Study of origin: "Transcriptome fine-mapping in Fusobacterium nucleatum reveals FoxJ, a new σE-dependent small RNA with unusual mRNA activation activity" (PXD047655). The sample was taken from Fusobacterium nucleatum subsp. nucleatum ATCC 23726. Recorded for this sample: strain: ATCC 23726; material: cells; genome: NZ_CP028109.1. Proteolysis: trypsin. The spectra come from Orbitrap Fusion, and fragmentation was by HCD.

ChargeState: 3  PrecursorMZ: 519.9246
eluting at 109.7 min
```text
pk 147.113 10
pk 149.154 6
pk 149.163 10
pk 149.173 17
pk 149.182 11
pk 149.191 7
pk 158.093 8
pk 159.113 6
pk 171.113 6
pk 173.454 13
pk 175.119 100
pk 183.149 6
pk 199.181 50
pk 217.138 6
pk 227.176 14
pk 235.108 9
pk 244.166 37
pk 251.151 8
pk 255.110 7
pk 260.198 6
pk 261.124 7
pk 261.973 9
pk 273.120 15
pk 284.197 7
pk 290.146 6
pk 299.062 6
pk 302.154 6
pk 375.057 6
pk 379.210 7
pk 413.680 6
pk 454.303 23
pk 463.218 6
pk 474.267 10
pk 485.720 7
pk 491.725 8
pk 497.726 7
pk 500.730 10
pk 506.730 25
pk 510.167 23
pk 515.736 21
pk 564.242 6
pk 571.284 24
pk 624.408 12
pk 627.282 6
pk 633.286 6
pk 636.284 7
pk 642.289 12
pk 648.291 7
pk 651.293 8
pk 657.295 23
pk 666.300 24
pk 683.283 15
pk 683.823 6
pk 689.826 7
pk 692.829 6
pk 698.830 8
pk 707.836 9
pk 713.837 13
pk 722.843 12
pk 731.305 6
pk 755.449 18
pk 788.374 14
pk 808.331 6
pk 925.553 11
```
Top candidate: ILSVDSVFANAIDR plus a calcium ion in place of two protons (+37.947 Da), site not determined (confidence 40%); or anything else (confidence 60%)
Measured neutral mass: 1556.752 Da
Marked peaks: 175.119 is y1; 199.181 is a2; 571.284 is y5-NH3; 666.300 is y12^2; 657.295 is y12-H2O^2; 273.120 is y2-NH3; 227.176 is b2; 713.837 is y13-H2O^2; 722.843 is y13^2; 474.267 is y4; 158.093 is y1-NH3; 290.146 is y2; 564.242 is y10-H2O^2